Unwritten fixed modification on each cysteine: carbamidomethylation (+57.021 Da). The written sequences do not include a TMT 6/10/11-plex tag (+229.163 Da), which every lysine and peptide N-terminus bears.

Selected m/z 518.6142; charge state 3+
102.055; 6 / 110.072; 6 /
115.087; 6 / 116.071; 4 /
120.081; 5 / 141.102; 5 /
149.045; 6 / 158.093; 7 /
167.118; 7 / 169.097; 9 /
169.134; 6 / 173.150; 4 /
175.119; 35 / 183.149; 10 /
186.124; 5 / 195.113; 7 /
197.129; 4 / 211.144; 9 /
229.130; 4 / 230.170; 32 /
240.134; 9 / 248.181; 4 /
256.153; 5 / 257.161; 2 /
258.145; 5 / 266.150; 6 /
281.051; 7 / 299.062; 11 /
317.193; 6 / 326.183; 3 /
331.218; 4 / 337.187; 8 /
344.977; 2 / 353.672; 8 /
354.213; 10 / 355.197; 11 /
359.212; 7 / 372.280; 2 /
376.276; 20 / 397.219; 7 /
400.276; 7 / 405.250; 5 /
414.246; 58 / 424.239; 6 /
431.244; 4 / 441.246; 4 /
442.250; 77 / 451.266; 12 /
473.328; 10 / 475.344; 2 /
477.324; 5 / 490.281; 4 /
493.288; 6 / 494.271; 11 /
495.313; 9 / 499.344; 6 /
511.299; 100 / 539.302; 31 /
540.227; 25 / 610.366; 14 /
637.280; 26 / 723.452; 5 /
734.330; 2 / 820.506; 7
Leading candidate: ET[Phospho]PPPLVPPAAR [99%]
Mods: phosphorylation on T2
Formula: C65[13C]4H114N16[15N]O21P
Monoisotopic mass: 1552.8217 Da
Bond coverage: 10 of 11
Organism: Homo sapiens
Peak labels: 102.055 is immonium E, 141.102 is PA-28 internal, 158.093 is y_1-17, 167.118 is PP-28 internal, 169.097 is PA internal, 169.134 is VP-28 internal, 175.119 is y_1, 183.149 is PL-28 internal, 195.113 is PP internal, 197.129 is VP internal, 211.144 is PL internal, 229.130 is y_2-17, 230.170 is tag ion, 240.134 is PAA internal, 256.153 is y_5(2+), 266.150 is PPA internal, 317.193 is y_3, 331.218 is a_1, 337.187 is PPAA internal, 359.212 is b_1, 397.219 is y_4-17, 405.250 is PPPL internal, 414.246 is y_4, 442.250 is b_2-98, 494.271 is y_5-17, 511.299 is y_5, 539.302 is b_3-98, 540.227 is b_2, 610.366 is y_6, 637.280 is b_3, 723.452 is y_7, 734.330 is b_4, 820.506 is y_8

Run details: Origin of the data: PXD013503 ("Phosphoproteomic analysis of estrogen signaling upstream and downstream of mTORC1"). Sampled organism(s): Homo sapiens. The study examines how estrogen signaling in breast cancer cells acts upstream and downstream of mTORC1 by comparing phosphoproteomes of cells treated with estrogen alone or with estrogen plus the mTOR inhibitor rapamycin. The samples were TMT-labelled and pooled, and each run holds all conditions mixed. Sample details: strain: MCF-7; material: cells; mixed conditions: estrogen; estrogen plus rapamycin. The mass spectrometer used for acquisition was Q Exactive.